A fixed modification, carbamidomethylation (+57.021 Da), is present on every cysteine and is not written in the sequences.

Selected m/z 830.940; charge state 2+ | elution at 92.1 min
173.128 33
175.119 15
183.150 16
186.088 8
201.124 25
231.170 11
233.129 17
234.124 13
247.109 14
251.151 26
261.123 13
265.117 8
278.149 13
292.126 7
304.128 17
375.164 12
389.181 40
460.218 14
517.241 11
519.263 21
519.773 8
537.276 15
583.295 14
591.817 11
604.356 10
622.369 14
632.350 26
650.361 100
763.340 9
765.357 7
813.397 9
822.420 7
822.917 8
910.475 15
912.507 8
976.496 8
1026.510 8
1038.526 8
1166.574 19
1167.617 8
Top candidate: LHGQTIPYQAGYTVL
Confidence: 99%
Chemical formula: C77H117N19O22
Calculated mass: 1659.8621 Da
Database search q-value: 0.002
Taxon: Cupriavidus metallidurans
Neutral mass: 1659.865 Da
Specificity: one end was not made by the enzyme
Assigned peaks:
m/z 231.170: y2+
m/z 251.151: b2+
m/z 537.276: b5+
m/z 650.361: b6+
m/z 910.475: b8+
m/z 1038.526: b9+
m/z 519.773: b9++
m/z 1166.574: b11+
m/z 519.263: b5-H2O+
m/z 632.350: b6-H2O+
m/z 622.369: a6+
m/z 822.420: precursor-NH3++
m/z 292.126: int(AGY)
m/z 389.181: int(PYQ)
m/z 460.218: int(PYQA)
m/z 517.241: int(PYQAG)
m/z 822.917: precursor-NH3++ iso1

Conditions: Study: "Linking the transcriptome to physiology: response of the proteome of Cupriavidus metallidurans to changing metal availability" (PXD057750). The sample analysed here came from Cupriavidus metallidurans CH34. The protein sample was treated with trypsin for digestion. The mass spectrometer used was Orbitrap Exploris 480, with HCD as the fragmentation method.